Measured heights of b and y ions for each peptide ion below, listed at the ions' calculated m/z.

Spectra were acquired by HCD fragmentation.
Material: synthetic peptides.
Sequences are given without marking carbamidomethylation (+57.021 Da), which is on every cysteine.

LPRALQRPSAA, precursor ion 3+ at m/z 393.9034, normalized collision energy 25
161.0921 1 y2
345.1768 2 y4
418.2667 4 b7^2
438.2823 1 b4
485.2831 4 y9^2
510.3091 12 b9^2
533.8094 100 y10^2
545.8276 27 b10^2
629.3365 3 y6

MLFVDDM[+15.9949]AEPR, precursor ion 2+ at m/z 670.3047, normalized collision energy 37
175.1190 14 y1
245.1318 83 b2
272.1717 100 y2
392.2002 19 b3
401.2143 6 y3
472.2514 12 y4
619.2868 15 y5
734.3138 16 y6
849.3407 43 y7
948.4091 26 y8
1095.4775 19 y9
1208.5616 2 y10

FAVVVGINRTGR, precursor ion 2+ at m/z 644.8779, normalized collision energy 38
175.1190 15 y1
219.1128 100 b2
232.1404 3 y2
318.1812 66 b3
333.1881 7 y3
358.7117 1 y6^2
387.2225 6 y7^2
417.2496 13 b4
436.7567 9 y8^2
486.2909 14 y9^2
489.2892 2 y4
535.8251 18 y10^2
571.3436 12 y11^2
573.3395 1 b6
603.3322 3 y5
716.4162 12 y6
773.4377 14 y7
872.5061 12 y8
956.5676 1 b9
971.5745 7 y9
1070.6429 3 y10
1114.6367 2 b11

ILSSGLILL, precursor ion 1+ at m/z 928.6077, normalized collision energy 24
227.1754 2 b2
358.2700 3 y3
458.2609 19 b5
571.3450 72 b6
615.4076 3 y6
684.4291 100 b7
702.4396 8 y7
797.5131 56 b8

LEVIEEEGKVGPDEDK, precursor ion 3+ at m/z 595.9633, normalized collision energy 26
147.1128 3 y1
243.1339 59 b2
262.1397 4 y2
342.2024 14 b3
391.1823 3 y3
472.7378 2 y9^2
537.2591 3 y10^2
601.7804 7 y11^2
603.2620 3 y5
660.2835 12 y6
666.3017 29 y12^2
722.8438 48 y13^2
759.3519 6 y7
772.3779 100 y14^2
836.8992 26 y15^2
944.4683 5 y9
1073.5110 3 y10
1202.5536 2 y11
1331.5962 3 y12

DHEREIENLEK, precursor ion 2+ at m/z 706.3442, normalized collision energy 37
147.1128 43 y1
253.0931 28 b2
276.1554 28 y2
334.1433 7 b5^2
382.1357 5 b3
389.2395 12 y3
390.6854 10 b6^2
455.2067 42 b7^2
503.2824 5 y4
512.2281 100 b8^2
538.2368 7 b4
568.7702 12 b9^2
632.3250 5 y5
648.8307 29 y10^2
667.2794 16 b5
780.3635 17 b6
909.4061 52 b7
1023.4490 83 b8
1030.5527 5 y8
1136.5331 18 b9
1159.5953 2 y9
1265.5757 18 b10

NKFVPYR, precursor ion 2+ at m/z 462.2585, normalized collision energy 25
175.1190 3 y1
243.1452 16 b2
390.2136 14 b3
405.2371 14 y6^2
435.2350 28 y3
489.2820 8 b4
534.3035 38 y4
681.3719 100 y5

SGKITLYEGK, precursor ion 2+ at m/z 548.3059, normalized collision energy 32
145.0608 4 b2
147.1128 11 y1
204.1343 59 y2
273.1557 35 b3
333.1768 24 y3
386.2398 51 b4
476.2791 24 y8^2
487.2875 11 b5
496.2402 35 y4
504.7899 13 y9^2
600.3715 11 b6
609.3243 22 y5
710.3719 100 y6
763.4349 5 b7
823.4560 68 y7
892.4775 5 b8
949.4989 2 b9
951.5510 3 y8

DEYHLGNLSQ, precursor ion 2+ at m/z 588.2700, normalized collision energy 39
147.0764 100 y1
234.1084 51 y2
245.0768 14 b2
347.1925 1 y3
408.1401 2 b3
545.1990 63 b4
658.2831 24 b5
715.3046 17 b6
829.3475 34 b7
942.4316 7 b8